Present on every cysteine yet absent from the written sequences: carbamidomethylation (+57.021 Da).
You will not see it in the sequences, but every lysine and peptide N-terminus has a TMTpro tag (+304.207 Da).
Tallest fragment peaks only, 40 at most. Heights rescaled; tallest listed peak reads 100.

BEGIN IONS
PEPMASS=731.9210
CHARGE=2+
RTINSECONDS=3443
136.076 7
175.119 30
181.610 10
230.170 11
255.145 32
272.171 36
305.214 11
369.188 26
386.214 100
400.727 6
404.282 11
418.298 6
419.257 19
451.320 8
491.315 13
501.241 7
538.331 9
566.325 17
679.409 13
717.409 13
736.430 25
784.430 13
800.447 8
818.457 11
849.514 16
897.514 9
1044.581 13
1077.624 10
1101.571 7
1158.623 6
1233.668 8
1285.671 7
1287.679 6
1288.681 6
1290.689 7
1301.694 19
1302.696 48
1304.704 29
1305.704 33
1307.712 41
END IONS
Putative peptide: NFLGLLDNPR
Confidence in the match: 0.99
Modified residues: only the fixed ones | Calculated monoisotopic mass: 1461.8265 Da | Precursor error: +0.7 ppm | Intensity explained: 55% | Backbone bonds with an ion: 9 of 9 | Protein: Serine palmitoyltransferase 1 (SPTLC1, O15269) | Location: 107-116 | Protein's organism: Homo sapiens | Neutral mass: 1461.827 Da | Order not shown by the fragments: none
Peak annotations: {"175.119": "y1", "272.171": "y2", "386.214": "y3", "501.241": "y4", "784.430": "y7", "897.514": "y8", "1044.581": "y9", "419.257": "b1", "566.325": "b2", "679.409": "b3", "736.430": "b4", "849.514": "b5", "1077.624": "b7", "255.145": "y2-NH3", "369.188": "y3-NH3", "538.331": "a2", "305.214": "cleaved tag"}

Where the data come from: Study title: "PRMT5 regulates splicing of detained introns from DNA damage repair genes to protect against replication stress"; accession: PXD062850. Source species: Homo sapiens. Recorded for this sample: material: Merkel cell carcinoma cells. Proteins were cut into peptides with trypsin. Tandem mass spectra were obtained on Orbitrap Eclipse by means of HCD fragmentation.